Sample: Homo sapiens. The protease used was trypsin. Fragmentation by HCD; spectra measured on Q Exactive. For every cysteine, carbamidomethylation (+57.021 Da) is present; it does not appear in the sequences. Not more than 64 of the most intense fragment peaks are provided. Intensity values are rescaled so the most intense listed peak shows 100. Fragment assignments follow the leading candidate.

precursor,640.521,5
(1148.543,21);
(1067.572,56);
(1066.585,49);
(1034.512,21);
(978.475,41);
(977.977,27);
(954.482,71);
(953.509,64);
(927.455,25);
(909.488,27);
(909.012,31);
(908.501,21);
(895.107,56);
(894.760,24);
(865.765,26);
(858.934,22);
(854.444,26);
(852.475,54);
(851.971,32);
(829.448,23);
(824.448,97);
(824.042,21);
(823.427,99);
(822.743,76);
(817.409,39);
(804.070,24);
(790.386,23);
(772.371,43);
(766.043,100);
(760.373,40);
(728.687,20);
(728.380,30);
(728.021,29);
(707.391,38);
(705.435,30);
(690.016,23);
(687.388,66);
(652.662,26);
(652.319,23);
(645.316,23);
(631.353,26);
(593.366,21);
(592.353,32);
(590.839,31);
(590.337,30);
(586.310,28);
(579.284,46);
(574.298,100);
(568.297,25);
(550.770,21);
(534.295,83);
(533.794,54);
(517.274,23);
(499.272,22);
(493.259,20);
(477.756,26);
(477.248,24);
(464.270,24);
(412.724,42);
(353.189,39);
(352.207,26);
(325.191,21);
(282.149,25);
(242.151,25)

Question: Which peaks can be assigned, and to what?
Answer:
b2: 242.151
b3-NH3: 282.149
b4-H2O: 352.207
b4-NH3: 353.189
y4: 464.270
y8^2: 493.259
b5-H2O: 499.272
b5: 517.274
y9^2: 550.770
y5: 579.284
b6-H2O: 586.310
y16^3: 652.319
y17^3: 690.016
y6: 707.391
y18^3: 728.021
y19^3: 766.043
b8-H2O: 772.371
b8: 790.386
y21^3: 822.743
y7: 854.444
y14^2: 858.934
y22^3: 865.765
y23^3: 894.760
y15^2: 927.455
y16^2: 977.977
y16^2+i: 978.475
y17^2: 1034.512
y19^2: 1148.543

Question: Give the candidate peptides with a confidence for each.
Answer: QIGAFSEGINNLTHMLKEDDMFKDFAAR - 0.99

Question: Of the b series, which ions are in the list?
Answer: b2, b5 and b8.

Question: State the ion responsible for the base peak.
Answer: The annotation at m/z 766.043 is y19^3, which stands for the last 19 residues (NNLTHMLKEDDMFKDFAAR), charge 3+.